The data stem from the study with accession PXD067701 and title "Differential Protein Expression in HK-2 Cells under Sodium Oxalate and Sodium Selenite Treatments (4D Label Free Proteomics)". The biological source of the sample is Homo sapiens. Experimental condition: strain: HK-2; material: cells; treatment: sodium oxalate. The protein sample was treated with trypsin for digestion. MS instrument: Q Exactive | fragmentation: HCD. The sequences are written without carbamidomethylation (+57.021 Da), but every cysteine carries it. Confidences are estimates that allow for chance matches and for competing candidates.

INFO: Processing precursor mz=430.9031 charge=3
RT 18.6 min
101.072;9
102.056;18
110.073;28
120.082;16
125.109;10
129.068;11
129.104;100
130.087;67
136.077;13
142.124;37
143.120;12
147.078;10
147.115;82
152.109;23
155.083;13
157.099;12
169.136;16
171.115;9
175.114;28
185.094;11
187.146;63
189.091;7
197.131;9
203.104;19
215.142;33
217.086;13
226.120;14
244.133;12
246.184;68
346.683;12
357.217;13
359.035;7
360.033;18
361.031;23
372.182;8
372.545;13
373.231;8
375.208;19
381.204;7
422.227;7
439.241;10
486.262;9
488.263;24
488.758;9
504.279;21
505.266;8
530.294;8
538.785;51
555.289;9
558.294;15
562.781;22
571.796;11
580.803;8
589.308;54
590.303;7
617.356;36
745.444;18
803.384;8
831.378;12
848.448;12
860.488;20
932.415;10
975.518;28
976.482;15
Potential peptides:
  ITTDN(+0.98)KVIEEK (confidence 0.98)
Modified residues: deamidation on N5
Formula: C55H95N13O22
Error: +12.4 ppm
Bonds covered: 8 of 10
Protein match: A-kinase anchor protein 9 (AKAP9, Q99996)
Organism: Homo sapiens
Ions assigned: 147.115 -> y(1) +K, 203.104 -> y(3)^2 +EE, 617.356 -> y(5) +VI, 745.444 -> y(6) +K, 373.231 -> y(6)^2, 860.488 -> y(7) +N(+0.98), 975.518 -> y(8) +D, 488.263 -> y(8)^2, 538.785 -> y(9)^2 +T, 589.308 -> y(10)^2 +T, 215.142 -> b(2) +IT, 129.104 -> y(1)-18, 130.087 -> y(1)-17, 422.227 -> y(7)-17^2, 580.803 -> y(10)-17^2, 197.131 -> b(2)-18, 187.146 -> a(2), 372.182 -> int(IEE), 102.056 -> immonium E